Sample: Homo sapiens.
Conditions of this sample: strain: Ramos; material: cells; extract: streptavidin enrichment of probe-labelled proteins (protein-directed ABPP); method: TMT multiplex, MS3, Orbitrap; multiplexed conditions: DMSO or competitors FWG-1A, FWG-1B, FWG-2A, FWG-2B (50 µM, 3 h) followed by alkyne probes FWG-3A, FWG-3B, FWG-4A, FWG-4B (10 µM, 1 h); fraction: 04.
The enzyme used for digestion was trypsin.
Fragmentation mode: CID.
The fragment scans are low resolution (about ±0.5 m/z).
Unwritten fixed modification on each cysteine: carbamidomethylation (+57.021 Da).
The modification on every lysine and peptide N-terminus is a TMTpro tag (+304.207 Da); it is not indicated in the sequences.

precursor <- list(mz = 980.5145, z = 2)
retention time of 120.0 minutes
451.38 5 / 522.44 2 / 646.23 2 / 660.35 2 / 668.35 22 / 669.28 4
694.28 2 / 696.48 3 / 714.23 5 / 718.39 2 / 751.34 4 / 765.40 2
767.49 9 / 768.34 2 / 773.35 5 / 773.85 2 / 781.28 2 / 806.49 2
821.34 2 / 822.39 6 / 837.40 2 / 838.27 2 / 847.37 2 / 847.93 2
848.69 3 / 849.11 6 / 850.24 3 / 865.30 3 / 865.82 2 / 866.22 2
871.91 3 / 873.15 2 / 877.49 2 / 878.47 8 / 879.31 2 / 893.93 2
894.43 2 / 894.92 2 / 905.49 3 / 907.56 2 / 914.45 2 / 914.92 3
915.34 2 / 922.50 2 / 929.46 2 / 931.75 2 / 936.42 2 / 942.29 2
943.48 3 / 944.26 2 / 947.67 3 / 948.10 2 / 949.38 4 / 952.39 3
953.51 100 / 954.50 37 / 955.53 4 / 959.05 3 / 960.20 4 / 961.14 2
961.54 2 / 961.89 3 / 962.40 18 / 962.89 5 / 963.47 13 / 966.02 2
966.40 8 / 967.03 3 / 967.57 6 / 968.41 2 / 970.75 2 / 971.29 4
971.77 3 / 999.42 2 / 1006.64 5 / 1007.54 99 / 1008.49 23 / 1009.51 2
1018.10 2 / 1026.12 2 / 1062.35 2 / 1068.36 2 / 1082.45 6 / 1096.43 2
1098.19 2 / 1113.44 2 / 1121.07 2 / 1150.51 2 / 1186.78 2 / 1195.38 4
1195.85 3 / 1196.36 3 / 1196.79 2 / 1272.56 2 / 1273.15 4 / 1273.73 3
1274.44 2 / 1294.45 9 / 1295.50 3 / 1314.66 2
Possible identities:
  LM(ox)EALEPPLEEQQI [90%]
Modifications: oxidation on M2
Calculated monoisotopic mass: 1959.0195 Da
Matched intensity: 47%
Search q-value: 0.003
Protein match: Chromosome alignment-maintaining phosphoprotein 1 (CHAMP1, Q96JM3)
Position in protein: 799-812
Taxon: Homo sapiens
Order taken from the database: L1-L5, P7-L9, E10-I14
Annotation:
- 878.47: b5
- 879.31: b5 M+1
- 953.51: y8
- 954.50: y8 M+1
- 1007.54: b6
- 1008.49: b6 M+1
- 1082.45: y9
- 1314.66: b9